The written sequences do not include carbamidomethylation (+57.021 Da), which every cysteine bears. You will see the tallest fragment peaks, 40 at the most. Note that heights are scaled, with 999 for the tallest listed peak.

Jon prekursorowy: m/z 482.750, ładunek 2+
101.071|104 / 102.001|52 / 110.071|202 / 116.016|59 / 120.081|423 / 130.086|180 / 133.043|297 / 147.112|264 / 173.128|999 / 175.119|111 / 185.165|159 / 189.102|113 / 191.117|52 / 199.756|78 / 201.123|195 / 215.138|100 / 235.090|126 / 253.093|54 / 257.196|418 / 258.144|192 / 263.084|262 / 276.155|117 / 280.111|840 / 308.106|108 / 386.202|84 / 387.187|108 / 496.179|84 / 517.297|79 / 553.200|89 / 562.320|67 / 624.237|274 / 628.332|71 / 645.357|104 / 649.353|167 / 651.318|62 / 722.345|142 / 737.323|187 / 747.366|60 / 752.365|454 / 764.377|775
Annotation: y1 (147.112) | y6 (562.320) | y7 (649.353) | y8 (764.377) | b2 (201.123) | y1-NH3 (130.086) | a2 (173.128)
Putative peptide: SLDSGSSLAK [very strong, 99%]
Elemental formula: C39H69N11O17 | Monoisotopic mass: 963.4873 Da | Explained intensity: 32% | Bonds covered: 4 of 9 | Measured neutral mass: 963.485 Da | Stretches of unproven order: S1-L2, G5-A9

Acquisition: Sample origin: Schistosoma mansoni. Recorded for this sample: material: esophageal fragment of adult worm; time: adult, 45 days after mouse infection. Proteins were digested with trypsin. MS/MS acquired on Q Exactive HF.